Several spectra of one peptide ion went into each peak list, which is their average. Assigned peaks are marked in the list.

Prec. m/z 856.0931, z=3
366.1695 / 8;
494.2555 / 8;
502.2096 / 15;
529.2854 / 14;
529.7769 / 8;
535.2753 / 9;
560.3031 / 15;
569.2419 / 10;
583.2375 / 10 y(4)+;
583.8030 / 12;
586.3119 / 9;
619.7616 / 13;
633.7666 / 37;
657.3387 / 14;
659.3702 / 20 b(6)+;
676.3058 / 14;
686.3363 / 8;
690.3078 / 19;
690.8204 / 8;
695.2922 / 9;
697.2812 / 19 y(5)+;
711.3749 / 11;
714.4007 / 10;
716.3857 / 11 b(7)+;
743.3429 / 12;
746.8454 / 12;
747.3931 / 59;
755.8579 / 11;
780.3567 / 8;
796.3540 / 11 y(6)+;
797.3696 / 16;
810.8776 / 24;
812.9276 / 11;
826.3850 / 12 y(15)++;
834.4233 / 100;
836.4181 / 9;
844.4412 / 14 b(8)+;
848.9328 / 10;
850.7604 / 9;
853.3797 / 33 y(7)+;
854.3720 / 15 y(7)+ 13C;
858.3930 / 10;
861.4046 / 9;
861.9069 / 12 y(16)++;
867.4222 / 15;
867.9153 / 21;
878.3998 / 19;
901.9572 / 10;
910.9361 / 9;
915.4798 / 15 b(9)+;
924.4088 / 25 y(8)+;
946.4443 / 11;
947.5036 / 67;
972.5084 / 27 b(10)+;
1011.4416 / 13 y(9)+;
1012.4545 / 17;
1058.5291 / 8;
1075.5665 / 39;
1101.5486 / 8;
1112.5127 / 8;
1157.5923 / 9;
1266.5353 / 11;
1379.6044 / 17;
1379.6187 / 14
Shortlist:
1. VVLFEAGQAGPPFLQ[+0.9840]SAGVNC[+57.0215]EFK, 0.90
Mods: deamidation on Q15 and carbamidomethylation on C21
Chemical formula: C117H176N28O35S
Explained intensity: 22%
Backbone bonds with an ion: 11 of 23
Order not fixed by the main ion series: V1-A6, P11-Q15, C21-K24

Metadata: Source organism: Zea mays. Fragmentation method: CID.